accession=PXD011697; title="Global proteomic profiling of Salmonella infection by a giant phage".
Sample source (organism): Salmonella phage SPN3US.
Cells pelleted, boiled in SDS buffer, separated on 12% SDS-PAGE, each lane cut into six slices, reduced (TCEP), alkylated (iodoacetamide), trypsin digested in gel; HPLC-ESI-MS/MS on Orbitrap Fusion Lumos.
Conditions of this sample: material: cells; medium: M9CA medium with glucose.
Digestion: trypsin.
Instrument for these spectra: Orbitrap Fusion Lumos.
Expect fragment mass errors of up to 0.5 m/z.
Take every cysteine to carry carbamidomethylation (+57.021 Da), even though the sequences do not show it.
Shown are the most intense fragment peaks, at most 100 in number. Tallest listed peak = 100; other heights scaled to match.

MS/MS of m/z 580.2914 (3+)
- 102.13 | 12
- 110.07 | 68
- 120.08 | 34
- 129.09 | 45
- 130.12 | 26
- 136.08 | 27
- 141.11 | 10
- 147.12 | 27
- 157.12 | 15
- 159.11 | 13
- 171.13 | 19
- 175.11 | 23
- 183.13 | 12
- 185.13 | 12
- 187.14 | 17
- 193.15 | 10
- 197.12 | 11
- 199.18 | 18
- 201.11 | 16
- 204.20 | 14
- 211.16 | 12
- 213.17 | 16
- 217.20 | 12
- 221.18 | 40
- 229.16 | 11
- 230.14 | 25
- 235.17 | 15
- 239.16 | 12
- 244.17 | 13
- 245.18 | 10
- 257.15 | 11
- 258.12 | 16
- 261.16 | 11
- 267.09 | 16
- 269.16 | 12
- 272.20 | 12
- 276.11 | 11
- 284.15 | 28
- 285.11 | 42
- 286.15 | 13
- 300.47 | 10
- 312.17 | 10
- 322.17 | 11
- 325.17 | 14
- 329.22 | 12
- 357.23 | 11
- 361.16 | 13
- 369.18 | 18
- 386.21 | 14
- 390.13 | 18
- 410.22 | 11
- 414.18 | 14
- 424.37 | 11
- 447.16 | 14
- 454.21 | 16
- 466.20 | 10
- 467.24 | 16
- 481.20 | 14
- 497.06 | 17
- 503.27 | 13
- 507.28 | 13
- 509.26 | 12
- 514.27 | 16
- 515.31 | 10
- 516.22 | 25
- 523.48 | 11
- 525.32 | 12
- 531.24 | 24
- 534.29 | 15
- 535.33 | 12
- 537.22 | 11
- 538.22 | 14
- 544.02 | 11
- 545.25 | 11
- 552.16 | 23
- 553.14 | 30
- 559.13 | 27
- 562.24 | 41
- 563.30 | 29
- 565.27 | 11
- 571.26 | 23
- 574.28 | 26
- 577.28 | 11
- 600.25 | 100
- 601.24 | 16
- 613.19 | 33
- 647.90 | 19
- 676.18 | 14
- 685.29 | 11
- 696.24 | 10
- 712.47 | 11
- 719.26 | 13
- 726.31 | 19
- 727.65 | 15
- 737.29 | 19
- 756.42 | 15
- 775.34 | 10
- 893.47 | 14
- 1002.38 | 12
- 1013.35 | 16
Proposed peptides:
1) M[Oxidation]HTQVLFEHPLNEK (99%)
Chemical formula: C77H119N21O23S
Mass error: +0.9 ppm
Cleavages seen: 9 of 13
Peak annotations: 110.07 is imm(H) | 120.08 is imm(F) | 129.09 is y1-H2O | 147.12 is y1 | 276.11 is y2 | 285.11 is b2 | 390.13 is y3 | 497.06 is b4-NH3 | 503.27 is y4 | 507.28 is y8++ | 600.25 is y5 | 601.24 is y5 13C | 613.19 is b5 | 726.31 is b6 | 737.29 is y6 | 1002.38 is b8 | 1013.35 is y8